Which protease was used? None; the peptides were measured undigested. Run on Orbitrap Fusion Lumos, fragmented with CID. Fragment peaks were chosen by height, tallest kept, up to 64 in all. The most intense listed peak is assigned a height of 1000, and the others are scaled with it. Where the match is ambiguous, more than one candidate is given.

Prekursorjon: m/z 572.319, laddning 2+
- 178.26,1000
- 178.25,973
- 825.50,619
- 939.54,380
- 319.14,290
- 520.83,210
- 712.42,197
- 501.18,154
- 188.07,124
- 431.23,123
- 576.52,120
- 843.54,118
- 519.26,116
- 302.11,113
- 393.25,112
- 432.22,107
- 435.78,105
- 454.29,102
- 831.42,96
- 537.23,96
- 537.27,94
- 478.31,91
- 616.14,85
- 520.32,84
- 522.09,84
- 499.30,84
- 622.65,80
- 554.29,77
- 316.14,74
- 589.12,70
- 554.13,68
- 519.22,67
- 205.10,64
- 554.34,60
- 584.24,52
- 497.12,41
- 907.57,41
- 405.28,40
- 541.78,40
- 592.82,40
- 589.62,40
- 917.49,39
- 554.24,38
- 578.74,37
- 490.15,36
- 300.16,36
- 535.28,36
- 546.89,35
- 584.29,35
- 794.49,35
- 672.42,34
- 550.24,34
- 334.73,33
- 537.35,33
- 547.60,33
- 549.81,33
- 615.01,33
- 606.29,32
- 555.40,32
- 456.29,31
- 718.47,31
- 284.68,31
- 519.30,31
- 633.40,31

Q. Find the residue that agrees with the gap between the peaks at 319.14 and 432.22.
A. Delta = 113.08; match: leucine or isoleucine (L/I) (residue mass 113.08).

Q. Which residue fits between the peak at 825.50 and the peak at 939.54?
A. A residue mass of 114.04, that of asparagine (N), matches the observed gap of 114.04.

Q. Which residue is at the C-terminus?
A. Tryptophan [W].

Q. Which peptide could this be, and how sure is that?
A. KAIWNVINW
Conf.: very high, 99%

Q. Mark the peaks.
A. b7 825.50, b8 939.54, y2 319.14, b6 712.42, y2-NH3 302.11, y3 432.22, y6 831.42, b4 499.30, y1 205.10

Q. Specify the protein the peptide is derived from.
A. Superoxide dismutase [Mn], mitochondrial (SOD2, P04179), residues 202 to 210.

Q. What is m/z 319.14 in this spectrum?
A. The annotation at m/z 319.14 is y2, which stands for the last 2 residues (NW), charge 1+.